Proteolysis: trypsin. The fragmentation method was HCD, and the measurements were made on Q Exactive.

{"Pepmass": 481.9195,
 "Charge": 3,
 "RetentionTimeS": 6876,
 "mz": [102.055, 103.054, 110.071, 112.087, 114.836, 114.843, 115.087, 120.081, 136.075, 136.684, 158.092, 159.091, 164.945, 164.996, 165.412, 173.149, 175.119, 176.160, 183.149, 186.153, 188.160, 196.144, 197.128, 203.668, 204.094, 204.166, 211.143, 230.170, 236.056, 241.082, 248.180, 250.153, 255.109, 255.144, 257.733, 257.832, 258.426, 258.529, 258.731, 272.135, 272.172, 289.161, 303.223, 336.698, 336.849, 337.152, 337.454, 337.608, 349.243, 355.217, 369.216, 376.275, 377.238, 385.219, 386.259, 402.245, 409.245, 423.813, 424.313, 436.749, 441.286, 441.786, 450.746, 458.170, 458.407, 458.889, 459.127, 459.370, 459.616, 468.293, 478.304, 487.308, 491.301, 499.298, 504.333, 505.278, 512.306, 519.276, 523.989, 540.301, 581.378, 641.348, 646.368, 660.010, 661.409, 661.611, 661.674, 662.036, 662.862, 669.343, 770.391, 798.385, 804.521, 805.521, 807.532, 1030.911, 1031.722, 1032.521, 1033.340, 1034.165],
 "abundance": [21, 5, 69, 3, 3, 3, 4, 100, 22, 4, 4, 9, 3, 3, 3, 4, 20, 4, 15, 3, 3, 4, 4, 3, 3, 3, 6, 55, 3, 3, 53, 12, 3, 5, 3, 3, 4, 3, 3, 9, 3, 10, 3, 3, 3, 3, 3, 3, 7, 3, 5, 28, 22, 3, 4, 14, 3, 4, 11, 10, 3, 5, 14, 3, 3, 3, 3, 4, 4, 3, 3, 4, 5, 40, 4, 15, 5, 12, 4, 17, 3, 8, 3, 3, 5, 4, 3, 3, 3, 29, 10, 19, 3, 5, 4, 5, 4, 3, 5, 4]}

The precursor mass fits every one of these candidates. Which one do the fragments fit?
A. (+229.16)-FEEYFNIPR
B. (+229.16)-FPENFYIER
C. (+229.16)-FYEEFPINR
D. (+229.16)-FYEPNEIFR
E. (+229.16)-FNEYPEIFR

C = (+229.16)-FYEEFPINR. The counts of b and y ions that match are 7 for A, 2 for B, 10 for C, 4 for D and 2 for E.

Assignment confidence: firm, 99%
Peaks accounted for: imm. E (102.06) | imm. R-NH3 (112.09) | imm. F (120.08) | imm. Y (136.08) | y1-NH3 (158.09) | y1 (175.12) | tag ion (230.17) | y4++ (250.15) | y2-NH3 (272.14) | y2 (289.16) | a1 (349.24) | b1 (377.24) | y3-NH3 (385.22) | y3 (402.25) | y4 (499.30) | a2 (512.31) | b2 (540.30) | a3 (641.35) | y5 (646.37) | b3 (669.34) | a4 (770.39) | b4 (798.39)